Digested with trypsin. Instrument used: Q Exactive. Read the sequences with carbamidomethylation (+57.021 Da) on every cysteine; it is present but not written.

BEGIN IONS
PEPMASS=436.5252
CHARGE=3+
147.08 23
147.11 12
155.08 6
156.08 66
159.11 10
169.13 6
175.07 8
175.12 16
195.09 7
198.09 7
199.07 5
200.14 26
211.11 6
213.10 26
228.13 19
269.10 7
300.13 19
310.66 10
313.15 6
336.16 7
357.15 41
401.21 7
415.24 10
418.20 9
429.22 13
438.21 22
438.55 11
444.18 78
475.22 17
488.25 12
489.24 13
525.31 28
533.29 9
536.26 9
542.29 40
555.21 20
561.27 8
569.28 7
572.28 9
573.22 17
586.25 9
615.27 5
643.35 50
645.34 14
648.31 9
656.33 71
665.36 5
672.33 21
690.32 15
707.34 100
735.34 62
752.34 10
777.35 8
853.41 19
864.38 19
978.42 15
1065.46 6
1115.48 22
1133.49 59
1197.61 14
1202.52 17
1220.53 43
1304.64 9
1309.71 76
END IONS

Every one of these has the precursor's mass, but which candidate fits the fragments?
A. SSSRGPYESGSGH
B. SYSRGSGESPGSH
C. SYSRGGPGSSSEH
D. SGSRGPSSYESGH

Candidate A. Matching the b and y ions to the spectrum gives 14 for A, 4 for B, 2 for C and 4 for D.

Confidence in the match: confident, 99%
Fragment assignments:
707.34  a7
444.18  y5
156.08  y1
735.34  b7
1133.49  y11
1220.53  y12
357.15  y4
213.10  y2
147.08  a2
1115.48  y11-H2O
555.21  y6-H2O
864.38  b8
300.13  y3
573.22  y6
475.22  b5
1202.52  y12-H2O
418.20  b4
572.28  b6
175.07  b2
195.09  y2-H2O
155.08  int(GP)